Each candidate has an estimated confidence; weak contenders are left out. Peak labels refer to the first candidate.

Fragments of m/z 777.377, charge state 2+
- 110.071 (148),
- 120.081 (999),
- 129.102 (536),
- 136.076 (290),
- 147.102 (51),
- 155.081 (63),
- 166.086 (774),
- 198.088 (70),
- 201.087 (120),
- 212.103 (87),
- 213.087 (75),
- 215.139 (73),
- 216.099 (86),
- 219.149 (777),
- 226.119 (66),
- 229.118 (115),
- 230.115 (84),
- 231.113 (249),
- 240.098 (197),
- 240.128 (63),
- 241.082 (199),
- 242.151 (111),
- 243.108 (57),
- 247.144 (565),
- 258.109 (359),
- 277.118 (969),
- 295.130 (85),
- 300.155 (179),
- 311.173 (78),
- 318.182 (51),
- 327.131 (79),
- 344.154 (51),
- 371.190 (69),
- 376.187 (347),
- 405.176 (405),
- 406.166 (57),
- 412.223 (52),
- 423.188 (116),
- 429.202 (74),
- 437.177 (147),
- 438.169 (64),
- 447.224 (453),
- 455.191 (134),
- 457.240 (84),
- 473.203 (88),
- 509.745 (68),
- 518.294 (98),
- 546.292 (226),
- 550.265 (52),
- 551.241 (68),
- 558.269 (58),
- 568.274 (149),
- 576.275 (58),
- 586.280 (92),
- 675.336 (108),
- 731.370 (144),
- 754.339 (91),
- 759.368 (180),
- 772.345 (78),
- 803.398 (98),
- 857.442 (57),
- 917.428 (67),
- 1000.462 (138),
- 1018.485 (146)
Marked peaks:
- 166.086: y1
- 295.130: y2
- 423.188: y3
- 247.144: b2
- 376.187: b3
- 447.224: b4
- 546.292: b5
- 675.336: b6
- 803.398: b7
- 1018.485: b9
- 277.118: y2-H2O
- 405.176: y3-H2O
- 406.166: y3-NH3
- 219.149: a2
- 518.294: a5
- 198.088: internal-NT-H2O
- 201.087: internal-EA
- 215.139: internal-TL
- 216.099: internal-NT
- 229.118: internal-VE
- 230.115: internal-EQ-CO
- 240.098: internal-EQ-H2O
- 242.151: internal-LQ
- 243.108: internal-QN
- 258.109: internal-EQ
- 300.155: internal-VEA
- 344.154: internal-QNT
- 371.190: internal-LQE
- 457.240: internal-QNTL
- 473.203: internal-EQNT
- 120.081: imm. F
Peptide matches:
- FVEAVEQNTLQEF, confident, 99%
Modified residues: none | Monoisotopic mass: 1552.7409 Da | Explained intensity: 68% | Bond coverage: 10 of 12 | Protein match: SH3 domain-binding glutamic acid-rich-like protein 3 (SH3BGRL3, Q9H299) | Position in protein: 77-89 | Organism: Homo sapiens

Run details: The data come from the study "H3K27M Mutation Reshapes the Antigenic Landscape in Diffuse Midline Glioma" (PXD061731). The sample under study is from Homo sapiens. Measurement was carried out with no protease digestion. Spectra were recorded on Orbitrap Exploris 480 using HCD fragmentation.